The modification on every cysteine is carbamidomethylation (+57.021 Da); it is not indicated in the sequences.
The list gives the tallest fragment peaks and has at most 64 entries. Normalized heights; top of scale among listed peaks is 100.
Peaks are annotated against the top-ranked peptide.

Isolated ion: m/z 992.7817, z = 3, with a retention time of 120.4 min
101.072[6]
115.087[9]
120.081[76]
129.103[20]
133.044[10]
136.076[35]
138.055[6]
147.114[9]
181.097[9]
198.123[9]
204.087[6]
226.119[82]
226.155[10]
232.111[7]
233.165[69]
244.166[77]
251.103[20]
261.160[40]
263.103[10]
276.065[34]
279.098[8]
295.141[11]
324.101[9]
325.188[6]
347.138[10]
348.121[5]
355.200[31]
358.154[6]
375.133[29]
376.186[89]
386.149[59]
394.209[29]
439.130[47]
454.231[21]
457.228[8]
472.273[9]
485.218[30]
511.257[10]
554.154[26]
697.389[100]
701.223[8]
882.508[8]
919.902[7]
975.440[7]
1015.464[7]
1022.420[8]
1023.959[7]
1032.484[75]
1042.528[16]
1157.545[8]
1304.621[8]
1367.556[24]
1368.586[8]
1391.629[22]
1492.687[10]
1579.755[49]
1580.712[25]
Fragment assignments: 147.114 is y1+ | 244.166 is y2+ | 472.273 is y4+ | 697.389 is y6+ | 882.508 is y8+ | 1042.528 is y9+ | 1157.545 is y10+ | 1304.621 is y11+ | 1492.687 is y13+ | 1579.755 is y14+ | 1032.484 is y18++ | 261.160 is b2+ | 376.186 is b3+ | 129.103 is y1-H2O+ | 226.155 is y2-H2O+ | 355.200 is y3-H2O+ | 975.440 is y17-NH3++ | 1023.959 is y18-NH3++ | 233.165 is a2+ | 198.123 is int(PQ-CO) | 226.119 is int(PQ) | 251.103 is int(DY-CO) | 263.103 is int(FD) | 276.065 is int(CD) | 279.098 is int(DY) | 324.101 is int(YC) | 325.188 is int(VPQ) | 347.138 is int(CVS) | 375.133 is int(CDV) | 386.149 is int(PQC) | 439.130 is int(DYC) | 454.231 is int(PQVE) | 485.218 is int(VPQC) | 554.154 is int(DYCD) | 101.072 is immonium Q | 120.081 is immonium F | 133.044 is immonium C(cam) | 136.076 is immonium Y
Top candidate: LFDYCDVPQCVSTSFDCGKPQVEPK (confident)
PTMs: only the fixed ones
Precursor error: +3.1 ppm
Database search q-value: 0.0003
Protein: Plasminogen (PLG, P80009)
Residues: 74-98
Neutral mass: 2975.323 Da

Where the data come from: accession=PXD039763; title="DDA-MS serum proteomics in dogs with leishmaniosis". This sample is of Canis lupus familiaris origin. Conditions of this sample: material: serum; extract: SCX elution 100 mM NH4HCO3. Cleaved with trypsin. Instrument used: Q Exactive.